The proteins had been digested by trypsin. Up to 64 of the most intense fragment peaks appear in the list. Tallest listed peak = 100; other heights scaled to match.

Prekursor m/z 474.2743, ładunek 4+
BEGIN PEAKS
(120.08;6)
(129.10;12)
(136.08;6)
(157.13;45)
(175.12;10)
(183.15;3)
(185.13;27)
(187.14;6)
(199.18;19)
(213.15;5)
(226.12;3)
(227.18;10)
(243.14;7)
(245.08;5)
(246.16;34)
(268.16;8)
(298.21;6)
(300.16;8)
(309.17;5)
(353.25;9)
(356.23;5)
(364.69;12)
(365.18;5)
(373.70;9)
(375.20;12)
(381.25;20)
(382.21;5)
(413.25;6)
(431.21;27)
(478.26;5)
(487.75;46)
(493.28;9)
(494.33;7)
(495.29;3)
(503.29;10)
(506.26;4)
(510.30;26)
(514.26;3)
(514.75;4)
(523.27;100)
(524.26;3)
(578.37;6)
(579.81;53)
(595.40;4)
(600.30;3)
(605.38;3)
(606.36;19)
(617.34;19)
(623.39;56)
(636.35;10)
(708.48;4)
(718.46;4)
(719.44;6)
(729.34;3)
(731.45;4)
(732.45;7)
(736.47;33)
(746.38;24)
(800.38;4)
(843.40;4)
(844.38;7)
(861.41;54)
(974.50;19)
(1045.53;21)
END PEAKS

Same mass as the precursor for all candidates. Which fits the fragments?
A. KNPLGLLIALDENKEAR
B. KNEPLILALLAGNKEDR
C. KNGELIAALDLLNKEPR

A, sequence KNPLGLLIALDENKEAR.

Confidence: 0.99
Fragment ions: 523.27 is y9++, 623.39 is b6+, 861.41 is y7+, 579.81 is y10++, 487.75 is y8++, 157.13 is internal IA-CO, 246.16 is y2+, 736.47 is b7+, 185.13 is internal IA, 431.21 is y7++, 510.30 is b5+, 746.38 is y6+, 1045.53 is y9+, 381.25 is internal PLGL, 199.18 is internal LL-CO, 617.34 is y5+, 974.50 is y8+, 606.36 is b6-NH3+, 375.20 is y3+, 364.69 is y6-H2O++, 503.29 is y4+, 636.35 is y11++, 175.12 is y1+, 227.18 is internal LL, 373.70 is y6++, 493.28 is b5-NH3+, 268.16 is internal PLG, 300.16 is internal ALD, 844.38 is y7-NH3+, 494.33 is internal PLGLL, 243.14 is b2+, 719.44 is b7-NH3+, 298.21 is internal LIA, 365.18 is y6-NH3++, 382.21 is internal NPLG, 309.17 is y5++, 245.08 is internal DE, 718.46 is b7-H2O+, 514.75 is y9-NH3++, 843.40 is y7-H2O+, 708.48 is a7+, 514.26 is y9-H2O++, 226.12 is b2-NH3+, 605.38 is b6-H2O+, 600.30 is y5-NH3+